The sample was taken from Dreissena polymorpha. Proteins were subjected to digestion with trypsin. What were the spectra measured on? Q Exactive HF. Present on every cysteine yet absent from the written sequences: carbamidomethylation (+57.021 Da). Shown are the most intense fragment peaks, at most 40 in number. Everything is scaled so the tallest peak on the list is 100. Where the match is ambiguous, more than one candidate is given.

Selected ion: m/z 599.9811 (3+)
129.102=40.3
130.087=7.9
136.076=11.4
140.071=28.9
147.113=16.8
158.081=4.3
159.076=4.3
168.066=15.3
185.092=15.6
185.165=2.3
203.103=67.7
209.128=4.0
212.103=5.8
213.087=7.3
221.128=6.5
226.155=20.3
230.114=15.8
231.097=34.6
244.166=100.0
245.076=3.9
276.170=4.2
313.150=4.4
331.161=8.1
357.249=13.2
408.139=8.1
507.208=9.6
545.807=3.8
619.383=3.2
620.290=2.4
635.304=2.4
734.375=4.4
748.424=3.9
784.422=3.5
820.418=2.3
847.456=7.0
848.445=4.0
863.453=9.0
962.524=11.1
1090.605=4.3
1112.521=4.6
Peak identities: [(147.113, "y1"), (244.166, "y2"), (357.249, "y3"), (619.383, "y5"), (748.424, "y6"), (863.453, "y7"), (962.524, "y8"), (1090.605, "y9"), (545.807, "y9++"), (784.422, "y13++"), (231.097, "b2"), (129.102, "y1-H2O"), (130.087, "y1-NH3"), (226.155, "y2-H2O"), (213.087, "b2-H2O"), (203.103, "a2"), (212.103, "int(TQ-H2O)"), (230.114, "int(TQ)"), (245.076, "int(DE)"), (276.170, "int(FK)"), (313.150, "int(TQT-H2O)"), (331.161, "int(TQT)"), (408.139, "int(DEY)"), (507.208, "int(VDEY)"), (136.076, "Y immonium")]
Top hit: TETQTFKVDEYVLPK (prob. 99%)
Chemical formula: C82H128N18O27; Intensity explained: 79%; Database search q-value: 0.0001; Species: Dreissena polymorpha; Order not fixed by the main ion series: T1-E2, T3-F6, Y11-V12